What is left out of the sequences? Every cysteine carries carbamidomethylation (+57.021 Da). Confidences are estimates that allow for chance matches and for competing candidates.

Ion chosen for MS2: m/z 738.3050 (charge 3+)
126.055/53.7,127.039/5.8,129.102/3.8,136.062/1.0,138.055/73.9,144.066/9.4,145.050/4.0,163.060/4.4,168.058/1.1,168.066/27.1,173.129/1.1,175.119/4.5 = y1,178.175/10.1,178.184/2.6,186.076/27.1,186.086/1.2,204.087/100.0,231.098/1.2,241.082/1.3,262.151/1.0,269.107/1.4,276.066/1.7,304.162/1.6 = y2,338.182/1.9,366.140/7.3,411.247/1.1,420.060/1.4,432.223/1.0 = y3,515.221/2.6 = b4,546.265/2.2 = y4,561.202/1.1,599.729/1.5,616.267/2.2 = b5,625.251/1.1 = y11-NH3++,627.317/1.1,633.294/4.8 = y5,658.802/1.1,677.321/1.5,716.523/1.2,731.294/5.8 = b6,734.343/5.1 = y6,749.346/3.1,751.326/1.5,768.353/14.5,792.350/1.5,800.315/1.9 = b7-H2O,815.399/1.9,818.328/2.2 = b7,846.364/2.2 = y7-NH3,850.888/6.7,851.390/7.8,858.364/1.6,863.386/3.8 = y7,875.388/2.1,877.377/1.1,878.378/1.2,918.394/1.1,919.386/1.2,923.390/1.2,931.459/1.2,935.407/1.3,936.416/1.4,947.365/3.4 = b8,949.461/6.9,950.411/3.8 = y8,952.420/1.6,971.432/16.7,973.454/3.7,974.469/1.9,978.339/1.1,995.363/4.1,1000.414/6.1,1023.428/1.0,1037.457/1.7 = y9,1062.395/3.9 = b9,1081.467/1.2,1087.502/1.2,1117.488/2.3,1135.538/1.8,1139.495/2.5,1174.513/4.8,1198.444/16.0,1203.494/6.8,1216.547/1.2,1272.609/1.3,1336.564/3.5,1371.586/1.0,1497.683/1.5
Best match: RENDTDSEDNSSETSNQER [90%]
Elemental formula: C81H129N29O44 | Calculated mass: 2211.8748 Da | Mass error: +8.3 ppm | Backbone bonds with an ion: 15 of 18 | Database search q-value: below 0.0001 | Measured neutral mass: 2211.893 Da | Order taken from the database: R1-D4

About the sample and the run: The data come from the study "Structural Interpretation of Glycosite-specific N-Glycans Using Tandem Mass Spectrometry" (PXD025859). Experimental condition: organism: Mus musculus; material: brain; treatment: untreated; extract: MAX glycopeptide enrichment. For digestion, trypsin was used. Data were collected with HCD fragmentation on Orbitrap Fusion Lumos.